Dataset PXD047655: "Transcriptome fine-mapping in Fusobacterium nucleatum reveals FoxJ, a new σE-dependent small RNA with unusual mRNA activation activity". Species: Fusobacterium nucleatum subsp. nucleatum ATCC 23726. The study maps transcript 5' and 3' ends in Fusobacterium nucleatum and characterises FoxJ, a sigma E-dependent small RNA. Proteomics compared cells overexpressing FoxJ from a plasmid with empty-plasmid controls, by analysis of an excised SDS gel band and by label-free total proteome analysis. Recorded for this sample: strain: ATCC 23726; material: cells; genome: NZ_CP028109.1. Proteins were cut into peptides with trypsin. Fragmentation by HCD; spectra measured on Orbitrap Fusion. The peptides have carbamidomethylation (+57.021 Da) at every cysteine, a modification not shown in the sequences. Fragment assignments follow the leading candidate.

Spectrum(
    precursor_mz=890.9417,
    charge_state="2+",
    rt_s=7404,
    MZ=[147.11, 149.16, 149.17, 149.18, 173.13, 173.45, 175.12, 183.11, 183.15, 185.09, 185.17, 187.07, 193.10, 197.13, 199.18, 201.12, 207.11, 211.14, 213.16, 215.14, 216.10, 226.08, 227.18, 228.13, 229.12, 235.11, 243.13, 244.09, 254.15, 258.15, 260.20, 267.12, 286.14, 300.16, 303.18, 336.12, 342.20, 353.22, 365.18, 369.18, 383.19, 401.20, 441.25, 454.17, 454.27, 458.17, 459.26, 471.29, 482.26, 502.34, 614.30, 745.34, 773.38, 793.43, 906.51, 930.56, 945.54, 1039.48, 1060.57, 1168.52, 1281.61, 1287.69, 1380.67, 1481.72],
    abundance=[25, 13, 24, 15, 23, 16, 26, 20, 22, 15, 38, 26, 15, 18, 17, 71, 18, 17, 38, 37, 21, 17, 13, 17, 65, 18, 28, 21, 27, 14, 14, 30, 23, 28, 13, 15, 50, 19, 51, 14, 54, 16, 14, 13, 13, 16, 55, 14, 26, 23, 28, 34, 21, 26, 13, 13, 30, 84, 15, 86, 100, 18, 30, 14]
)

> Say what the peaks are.
175.12 -> y1 | 303.18 -> y3 | 614.30 -> y6 | 745.34 -> y7 | 1039.48 -> y9 | 1168.52 -> y10 | 1281.61 -> y11 | 1380.67 -> y12 | 1481.72 -> y13 | 187.07 -> b2 | 300.16 -> b3 | 401.20 -> b4 | 383.19 -> b4-H2O | 482.26 -> b5-H2O | 342.20 -> internal VLE

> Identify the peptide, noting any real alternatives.
EGLTVLEFFMSSHGAR
ID confidence: 99%

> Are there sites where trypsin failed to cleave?
No missed cleavages.

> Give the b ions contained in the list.
b2, b3 and b4.

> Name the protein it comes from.
DNA-directed RNA polymerase subunit beta' (rpoC, Q8RHI7), residues 724 to 739.